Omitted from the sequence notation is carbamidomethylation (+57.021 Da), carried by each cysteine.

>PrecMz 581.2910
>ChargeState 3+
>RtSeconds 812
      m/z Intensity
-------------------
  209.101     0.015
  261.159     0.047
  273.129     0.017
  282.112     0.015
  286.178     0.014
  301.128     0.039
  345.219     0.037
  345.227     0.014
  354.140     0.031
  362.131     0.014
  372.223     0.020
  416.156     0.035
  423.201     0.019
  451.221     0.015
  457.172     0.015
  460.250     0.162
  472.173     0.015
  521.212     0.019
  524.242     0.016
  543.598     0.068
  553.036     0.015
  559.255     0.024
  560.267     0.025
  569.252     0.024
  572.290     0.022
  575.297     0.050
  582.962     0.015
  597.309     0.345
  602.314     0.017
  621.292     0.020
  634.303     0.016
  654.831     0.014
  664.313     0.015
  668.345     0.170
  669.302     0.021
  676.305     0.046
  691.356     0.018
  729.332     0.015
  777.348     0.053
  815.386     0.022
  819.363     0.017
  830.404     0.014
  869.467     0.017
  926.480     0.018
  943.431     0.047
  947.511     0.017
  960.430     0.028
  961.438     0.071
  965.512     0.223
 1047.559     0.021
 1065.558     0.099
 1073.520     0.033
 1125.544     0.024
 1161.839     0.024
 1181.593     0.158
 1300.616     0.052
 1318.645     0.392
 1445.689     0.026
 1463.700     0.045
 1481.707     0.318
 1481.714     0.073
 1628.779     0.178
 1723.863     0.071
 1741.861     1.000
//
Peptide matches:
1. LFYHDTPSLAHDVAR: near certain, 99%
Formula: C79H116N22O23 | Calculated mass: 1740.8584 Da | Error: -4.1 ppm | Bond coverage: 11 of 14 | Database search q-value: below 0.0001 | Species: Saccharomyces cerevisiae
Ion assignments: 209.101 (int. AH); 261.159 (b2); 301.128 (int. YH); 345.227 (y3); 354.140 (int. HDT); 416.156 (int. YHD); 423.201 (int. AHDV); 460.250 (y4); 543.598 (y14^3+); 597.309 (y5); 668.345 (y6); 676.305 (b5); 777.348 (b6); 943.431 (b8-H2O); 947.511 (y9-H2O); 961.438 (b8); 965.512 (y9); 1181.593 (y11); 1318.645 (y12); 1463.700 (y13-H2O); 1481.714 (y13); 1628.779 (y14); 1741.861 (prec)

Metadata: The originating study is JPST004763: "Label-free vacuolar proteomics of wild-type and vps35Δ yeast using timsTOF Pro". Sample origin: Saccharomyces cerevisiae. Conditions of this sample: strain: BY4741; material: isolated vacuoles; genotype: vps35 deletion; time: stationary phase. Peptides were generated by digestion with trypsin. Acquired on timsTOF Pro.